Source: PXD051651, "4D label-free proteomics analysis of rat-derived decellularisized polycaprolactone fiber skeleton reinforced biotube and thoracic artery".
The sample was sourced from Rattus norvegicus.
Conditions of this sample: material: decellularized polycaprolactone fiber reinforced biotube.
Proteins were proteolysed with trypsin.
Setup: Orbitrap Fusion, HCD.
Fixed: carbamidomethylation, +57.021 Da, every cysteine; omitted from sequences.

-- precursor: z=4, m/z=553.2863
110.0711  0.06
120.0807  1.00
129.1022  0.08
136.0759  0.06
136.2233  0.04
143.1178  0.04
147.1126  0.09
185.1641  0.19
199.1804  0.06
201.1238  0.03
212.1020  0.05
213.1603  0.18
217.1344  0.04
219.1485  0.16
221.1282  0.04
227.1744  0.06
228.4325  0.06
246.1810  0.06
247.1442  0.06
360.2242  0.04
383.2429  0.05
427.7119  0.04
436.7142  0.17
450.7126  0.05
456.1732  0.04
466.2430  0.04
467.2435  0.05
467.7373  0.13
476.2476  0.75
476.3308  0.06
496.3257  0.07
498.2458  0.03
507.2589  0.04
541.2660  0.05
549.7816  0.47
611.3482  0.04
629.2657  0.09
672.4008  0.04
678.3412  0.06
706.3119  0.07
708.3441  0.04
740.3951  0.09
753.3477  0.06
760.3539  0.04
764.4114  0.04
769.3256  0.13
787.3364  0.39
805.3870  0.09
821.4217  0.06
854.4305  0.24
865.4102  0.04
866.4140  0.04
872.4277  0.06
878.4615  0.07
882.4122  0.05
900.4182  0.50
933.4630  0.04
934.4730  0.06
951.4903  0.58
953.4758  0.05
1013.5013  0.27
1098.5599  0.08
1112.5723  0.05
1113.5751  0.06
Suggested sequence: FTDHGATGILVFPNEDLHVK
Chance of being right: 99%
Calculated monoisotopic mass: 2209.1168 Da
Backbone bonds with an ion: 13 of 19
Source protein: Legumain (Lgmn, Q9R0J8)
Cleavage: one end was not made by the enzyme
Order not fixed by the main ion series: F1-A6, T7-G8
Peak labels:
mz,ion
120.08,imm(F)
476.25,y8++
951.49,y8
900.42,b9
549.78,y9++
787.34,b8
1013.50,b10
854.43,y7
185.16,internal LV-CO
213.16,internal LV
219.15,internal VF-CO
467.74,y8-NH3++
769.33,b8-H2O
740.40,y6
629.27,b6
147.11,y1
1098.56,y9
129.10,y1-H2O
496.33,y4
706.31,internal PNEDLH
872.43,a9
110.07,imm(H)
934.47,y8-NH3
227.17,internal IL
246.18,y2
247.14,internal VF
1113.58,b11 13C
199.18,internal IL-CO
1112.57,b11
467.24,y8-H2O++
212.10,internal PN
383.24,y3
882.41,b9-H2O
541.27,y9-NH3++
450.71,b9++
611.35,y5
456.17,internal PNED
507.26,b10++
221.13,a2
498.25,b10-H2O++